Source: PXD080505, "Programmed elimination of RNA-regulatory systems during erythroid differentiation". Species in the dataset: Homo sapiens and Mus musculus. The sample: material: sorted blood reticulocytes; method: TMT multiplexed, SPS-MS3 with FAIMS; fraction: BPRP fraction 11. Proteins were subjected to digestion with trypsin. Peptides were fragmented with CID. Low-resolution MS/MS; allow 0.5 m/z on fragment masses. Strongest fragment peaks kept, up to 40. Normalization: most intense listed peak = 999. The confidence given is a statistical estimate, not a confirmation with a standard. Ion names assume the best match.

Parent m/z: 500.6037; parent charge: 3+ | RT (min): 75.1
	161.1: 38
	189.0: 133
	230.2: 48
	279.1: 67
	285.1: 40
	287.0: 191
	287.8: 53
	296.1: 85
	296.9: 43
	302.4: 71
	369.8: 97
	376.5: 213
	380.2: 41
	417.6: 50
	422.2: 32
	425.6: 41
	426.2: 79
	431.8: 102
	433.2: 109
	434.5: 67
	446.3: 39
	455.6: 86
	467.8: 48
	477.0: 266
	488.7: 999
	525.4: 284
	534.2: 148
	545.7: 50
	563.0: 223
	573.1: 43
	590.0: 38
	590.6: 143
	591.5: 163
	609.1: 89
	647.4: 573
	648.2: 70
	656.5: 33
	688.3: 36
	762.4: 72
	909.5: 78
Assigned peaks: 647.4 = y9-H2O++, 525.4 = y7-H2O++, 477.0 = y6++, 563.0 = b10++, 376.5 = y1, 591.5 = y3, 534.2 = y7++, 189.0 = b2 or y1++, 433.2 = b4, 369.8 = y4++, 455.6 = b8++, 296.1 = y3++, 426.2 = y5++, 909.5 = b8, 762.4 = b7, 302.4 = b3, 446.3 = b8-H2O++, 161.1 = a2, 656.5 = y9++
Sequences that fit:
* STLMDTLFNTK(tmt), confident
PTMs: a TMT 6/10/11-plex tag on K11
Molecular formula: C63[13C]4H111N14[15N]O21S
Explained intensity: 55%
Backbone bonds with an ion: 8 of 10
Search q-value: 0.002
Precursor neutral mass: 1498.789 Da